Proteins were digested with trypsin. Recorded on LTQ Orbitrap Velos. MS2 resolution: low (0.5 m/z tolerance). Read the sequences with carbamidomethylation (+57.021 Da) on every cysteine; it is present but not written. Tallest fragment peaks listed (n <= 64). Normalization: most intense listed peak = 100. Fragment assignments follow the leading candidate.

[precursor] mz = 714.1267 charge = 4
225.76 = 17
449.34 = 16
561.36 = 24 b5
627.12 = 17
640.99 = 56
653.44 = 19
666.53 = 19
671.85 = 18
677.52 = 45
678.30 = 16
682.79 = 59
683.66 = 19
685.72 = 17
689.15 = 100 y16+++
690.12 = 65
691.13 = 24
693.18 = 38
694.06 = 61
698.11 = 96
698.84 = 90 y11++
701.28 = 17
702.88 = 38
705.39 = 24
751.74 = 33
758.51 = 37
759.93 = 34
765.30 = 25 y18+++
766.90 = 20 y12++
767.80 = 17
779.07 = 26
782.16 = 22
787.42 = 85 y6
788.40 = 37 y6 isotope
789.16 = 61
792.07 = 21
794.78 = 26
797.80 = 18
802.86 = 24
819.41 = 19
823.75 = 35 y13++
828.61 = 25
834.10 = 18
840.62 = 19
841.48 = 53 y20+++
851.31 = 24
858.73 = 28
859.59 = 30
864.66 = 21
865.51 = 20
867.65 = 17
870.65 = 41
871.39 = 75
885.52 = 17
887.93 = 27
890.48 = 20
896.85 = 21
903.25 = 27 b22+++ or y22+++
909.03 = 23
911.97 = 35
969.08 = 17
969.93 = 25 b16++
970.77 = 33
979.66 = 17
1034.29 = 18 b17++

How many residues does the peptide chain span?
23 residues in total.

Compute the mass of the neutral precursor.
By the relation M = (m/z − 1.00728) × 4, M is 2852.478 Da.

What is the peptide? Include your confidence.
M[+15.9949]GKIDIDYQKLHDAFFKWQTKPK (0.99)